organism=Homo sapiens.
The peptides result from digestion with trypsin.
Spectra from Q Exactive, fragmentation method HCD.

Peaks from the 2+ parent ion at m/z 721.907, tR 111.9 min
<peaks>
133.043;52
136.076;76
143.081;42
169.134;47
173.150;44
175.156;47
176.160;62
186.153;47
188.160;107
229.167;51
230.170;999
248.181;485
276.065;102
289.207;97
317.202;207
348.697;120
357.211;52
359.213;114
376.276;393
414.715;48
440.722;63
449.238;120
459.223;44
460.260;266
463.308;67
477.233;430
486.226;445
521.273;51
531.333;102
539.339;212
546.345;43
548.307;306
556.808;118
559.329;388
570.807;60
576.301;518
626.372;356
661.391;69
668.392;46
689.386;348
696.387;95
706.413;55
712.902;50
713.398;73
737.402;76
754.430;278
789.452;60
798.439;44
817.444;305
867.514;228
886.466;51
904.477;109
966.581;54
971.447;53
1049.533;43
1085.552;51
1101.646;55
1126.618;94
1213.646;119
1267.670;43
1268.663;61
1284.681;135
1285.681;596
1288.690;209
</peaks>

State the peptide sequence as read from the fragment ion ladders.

Precursor at m/z 721.907 and 2+, hence neutral mass 1441.799 Da.

y-ion series, C-terminus onward, starting at 19.018 (water plus a proton):
y1 376.276: +357.258 = K(+229.16)
y2 539.339: +163.063 = Y
y3 626.372: +87.033 = S
y4 754.430: +128.058 = Q
y5 867.514: +113.084 = L/I
y6 966.581: +99.067 = V
y7 1126.618: +160.037 = C(+57.02)
Between the last y ion and the whole peptide (MH+): 316.19 = S with the terminal +229.16

The b ions, taken from the N-terminus, build up from a proton (1.007):
b1 317.202: +316.195 = S with the terminal +229.16
b2 477.233: +160.031 = C(+57.02)
b3 576.301: +99.068 = V
b4 689.386: +113.085 = L/I
b5 817.444: +128.058 = Q
b6 904.477: +87.033 = S
Final b -> MH+ less water: 520.32 = a gap (could be K(+229.16) + Y, in either order)

(tmt)-SC(cam)VIQSYK(tmt), calculated mass 1441.800 Da, is the peptide that was matched. Caveat: nothing in these steps tells L from I.

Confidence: 99%
Assigned peaks: Imm-C(cam) at 133.043, Imm-Y at 136.076, tag ion at 230.170, a1 at 289.207, b1 at 317.202, y1 at 376.276, a2 at 449.238, b2-H2O at 459.223, b2 at 477.233, y2 at 539.339, a3 at 548.307, b3 at 576.301, y3 at 626.372, a4 at 661.391, b4 at 689.386, prec-H2O++ at 712.902, prec-NH3++ at 713.398, y4-NH3 at 737.402, y4 at 754.430, a5 at 789.452, b5 at 817.444, y5 at 867.514, b6-H2O at 886.466, b6 at 904.477, y6 at 966.581, b7-H2O at 1049.533, y7 at 1126.618